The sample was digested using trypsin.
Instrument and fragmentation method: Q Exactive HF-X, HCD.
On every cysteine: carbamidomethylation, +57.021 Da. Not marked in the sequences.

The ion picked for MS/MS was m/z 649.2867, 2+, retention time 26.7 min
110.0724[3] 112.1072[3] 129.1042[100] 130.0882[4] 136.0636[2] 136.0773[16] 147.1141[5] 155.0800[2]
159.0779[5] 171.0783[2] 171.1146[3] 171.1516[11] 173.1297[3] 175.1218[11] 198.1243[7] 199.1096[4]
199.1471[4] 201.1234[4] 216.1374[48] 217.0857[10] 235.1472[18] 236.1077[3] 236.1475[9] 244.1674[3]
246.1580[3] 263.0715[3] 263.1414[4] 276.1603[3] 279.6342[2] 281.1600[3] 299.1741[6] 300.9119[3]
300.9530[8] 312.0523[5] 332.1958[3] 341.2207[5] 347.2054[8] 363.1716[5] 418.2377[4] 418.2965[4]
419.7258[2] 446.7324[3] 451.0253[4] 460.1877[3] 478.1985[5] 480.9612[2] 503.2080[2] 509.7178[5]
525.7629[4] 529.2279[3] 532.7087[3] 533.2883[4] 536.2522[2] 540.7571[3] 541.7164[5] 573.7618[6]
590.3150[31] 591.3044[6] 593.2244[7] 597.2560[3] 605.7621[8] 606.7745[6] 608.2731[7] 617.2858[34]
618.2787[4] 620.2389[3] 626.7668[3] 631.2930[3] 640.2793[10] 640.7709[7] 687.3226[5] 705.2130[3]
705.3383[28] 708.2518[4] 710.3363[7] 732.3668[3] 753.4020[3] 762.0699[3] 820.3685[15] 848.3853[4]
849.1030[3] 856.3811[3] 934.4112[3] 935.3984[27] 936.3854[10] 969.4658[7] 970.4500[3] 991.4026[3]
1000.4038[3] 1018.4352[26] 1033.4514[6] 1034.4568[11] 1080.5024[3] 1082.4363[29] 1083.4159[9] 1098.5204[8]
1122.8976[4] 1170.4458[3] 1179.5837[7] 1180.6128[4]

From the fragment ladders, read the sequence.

Neutral mass 1296.559 Da (precursor m/z 649.2867, 2+).

y series, read from the C-terminus, beginning at water plus a proton (19.018):
y1 175.1218: +156.1040 = R
y2 246.1580: +71.0362 = A
y3 347.2054: +101.0474 = T
y4 533.2883: +186.0829 = W
y5 590.3150: +57.0267 = G
y6 705.3383: +115.0233 = a mass that would fit D
y7 820.3685: +115.0302 = D
y8 935.3984: +115.0299 = D
y9 1082.4363: +147.0379 = M(+15.99)
What is left from the last y ion to MH+: 215.13 = a gap (could be K + S, in either order)

b ions: N-terminus first, starting mass one proton (1.007):
b2 216.1374: +215.1301 = a gap (could be K + S, in either order)
b3 363.1716: +147.0342 = M(+15.99)
b4 478.1985: +115.0269 = D
b5 593.2244: +115.0259 = D
b6 708.2518: +115.0274 = a mass that would fit D

Combined: <gap 215.1301>M[+15.9949]DD<gap 115.0274>GWTAR. These steps give only the mass of each gap.

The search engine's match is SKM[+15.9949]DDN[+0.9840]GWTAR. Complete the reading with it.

SK weighs 215.127, for the gap of 215.1301.
N[+0.9840] weighs 115.027, for the gap of 115.0274.
Its calculated mass is 1296.540 Da, and the precursor gives 1296.559.

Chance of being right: 0.99
Interpreted peaks: 175.1218 (y1) | 198.1243 (b2-H2O) | 199.1096 (b2-NH3) | 216.1374 (b2) | 246.1580 (y2) | 299.1741 (b3-CH4SO) | 347.2054 (y3) | 363.1716 (b3) | 460.1877 (b4-H2O) | 478.1985 (b4) | 509.7178 (y9-CH4SO^2) | 529.2279 (b5-CH4SO) | 532.7087 (y9-H2O^2) | 533.2883 (y4) | 541.7164 (y9^2) | 590.3150 (y5) | 593.2244 (b5) | 597.2560 (y10-NH3^2) | 605.7621 (y10^2) | 617.2858 (prec-CH4SO^2) | 640.2793 (prec-H2O^2) | 640.7709 (prec-NH3^2) | 687.3226 (y6-H2O) | 705.3383 (y6) | 708.2518 (b6) | 820.3685 (y7) | 935.3984 (y8) | 1018.4352 (y9-CH4SO) | 1082.4363 (y9)